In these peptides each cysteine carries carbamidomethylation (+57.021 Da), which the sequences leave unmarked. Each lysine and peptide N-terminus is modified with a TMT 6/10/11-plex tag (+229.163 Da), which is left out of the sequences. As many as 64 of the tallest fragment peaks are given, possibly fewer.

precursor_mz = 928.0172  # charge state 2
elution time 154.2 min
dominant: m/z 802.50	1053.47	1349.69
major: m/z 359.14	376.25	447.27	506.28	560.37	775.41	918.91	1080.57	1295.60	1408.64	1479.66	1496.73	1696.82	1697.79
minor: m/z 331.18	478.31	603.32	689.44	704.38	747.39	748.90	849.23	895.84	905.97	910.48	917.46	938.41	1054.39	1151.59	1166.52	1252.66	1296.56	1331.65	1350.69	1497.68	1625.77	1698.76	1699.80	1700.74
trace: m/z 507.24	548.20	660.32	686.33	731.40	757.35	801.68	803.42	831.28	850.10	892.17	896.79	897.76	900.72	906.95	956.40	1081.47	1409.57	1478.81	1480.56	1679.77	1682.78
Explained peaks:
376.25 y1
447.27 y2
560.37 y3
689.44 y4
802.50 y5
917.46 y6
1080.57 y7
1151.59 y8
1252.66 y9
1349.69 y10
1496.73 y11
748.90 y11²⁺
359.14 b1
506.28 b2
603.32 b3
704.38 b4
775.41 b5
938.41 b6
1053.47 b7
1166.52 b8
1295.60 b9
1408.64 b10
1479.66 b11
1331.65 y10-H2O
1478.81 y11-H2O
686.33 b4-H2O
757.35 b5-H2O
331.18 a1
478.31 a2
747.39 a5
910.48 a6
918.91 precursor-H2O²⁺
507.24 b2 13C
803.42 y5 13C
1054.39 b7 13C
1081.47 y7 13C
1296.56 b9 13C
1350.69 y10 13C
1409.57 b10 13C
1480.56 b11 13C
1497.68 y11 13C
Sequence: EFPTAYDLEIAK
How sure: near certain, 99%
Modifications: only the fixed ones | Formula: C81[13C]8H137N15[15N]2O25 | Mass error: +1.0 ppm | Matched intensity: 84% | Bonds covered: 11 of 11 | Protein match: Protein THEMIS (THEMIS, Q8N1K5) | Location: 348-359 | Protein's organism: Homo sapiens | Neutral mass: 1854.020 Da | Stretches of unproven order: none

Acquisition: Source species: Homo sapiens. Sample conditions: run type: fraction series; strain: Jurkat; material: cells; health: T-cell acute lymphoblastic leukemia cell line; time: 4 hours; tmt channels: vehicle (DMSO) x3, ALV1 1 µM, ALV2 1 µM; fraction: 6. Protease: trypsin. Setup: Orbitrap Fusion Lumos, CID. Fragment m/z values are accurate only to about 0.5.